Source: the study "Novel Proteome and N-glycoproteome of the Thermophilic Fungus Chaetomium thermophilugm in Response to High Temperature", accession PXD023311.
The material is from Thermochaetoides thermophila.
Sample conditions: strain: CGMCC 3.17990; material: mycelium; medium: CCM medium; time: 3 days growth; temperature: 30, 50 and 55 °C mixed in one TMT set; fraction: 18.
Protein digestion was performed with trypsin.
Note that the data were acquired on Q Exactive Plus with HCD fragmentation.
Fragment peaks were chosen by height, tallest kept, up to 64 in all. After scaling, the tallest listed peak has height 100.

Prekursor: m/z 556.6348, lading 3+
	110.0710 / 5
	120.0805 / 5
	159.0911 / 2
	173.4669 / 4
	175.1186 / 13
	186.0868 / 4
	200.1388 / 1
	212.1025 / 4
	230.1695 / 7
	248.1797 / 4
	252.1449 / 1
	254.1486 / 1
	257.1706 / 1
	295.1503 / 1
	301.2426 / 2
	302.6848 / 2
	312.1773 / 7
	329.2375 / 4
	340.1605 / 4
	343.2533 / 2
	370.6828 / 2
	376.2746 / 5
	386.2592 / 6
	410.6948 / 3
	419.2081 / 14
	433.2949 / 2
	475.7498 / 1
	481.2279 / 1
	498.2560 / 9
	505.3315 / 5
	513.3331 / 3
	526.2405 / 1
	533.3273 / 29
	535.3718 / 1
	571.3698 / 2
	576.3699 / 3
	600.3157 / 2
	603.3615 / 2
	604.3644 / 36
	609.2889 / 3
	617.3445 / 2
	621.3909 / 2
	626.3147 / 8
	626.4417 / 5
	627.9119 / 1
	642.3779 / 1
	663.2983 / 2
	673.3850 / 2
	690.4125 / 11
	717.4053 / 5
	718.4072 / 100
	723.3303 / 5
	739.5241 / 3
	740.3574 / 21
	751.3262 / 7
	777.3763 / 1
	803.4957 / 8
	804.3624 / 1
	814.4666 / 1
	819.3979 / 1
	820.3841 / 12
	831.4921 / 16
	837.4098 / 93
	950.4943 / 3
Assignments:
718.41  b5
837.41  y6
604.36  b4
533.33  b3
740.36  y5
831.49  b6
419.21  y6^2
175.12  y1
820.38  y6-NH3
690.41  a5
498.26  y3
626.31  y4
803.50  a6
230.17  cleaved tag
312.18  y2
386.26  b2
723.33  y5-NH3
120.08  immonium F
110.07  immonium H
505.33  a3
340.16  int PNQ
329.24  b1
212.10  int PN
186.09  int AN
576.37  a4
410.69  y6-NH3^2
609.29  y4-NH3
950.49  y7
159.09  immonium W
663.30  int PNQWH
370.68  y5^2
301.24  a1
295.15  y2-NH3
814.47  b6-NH3
481.23  y3-NH3
526.24  int PNQW
475.75  y7^2
Sequence: [TMT6plex]-VGFANLPNQWHR (0.99)
Monoisotopic mass: 1666.8895 Da
Mass error: -4.1 ppm
Explained intensity: 87%
Cleavage: one end was not made by the enzyme
Residues whose order the peaks leave open: none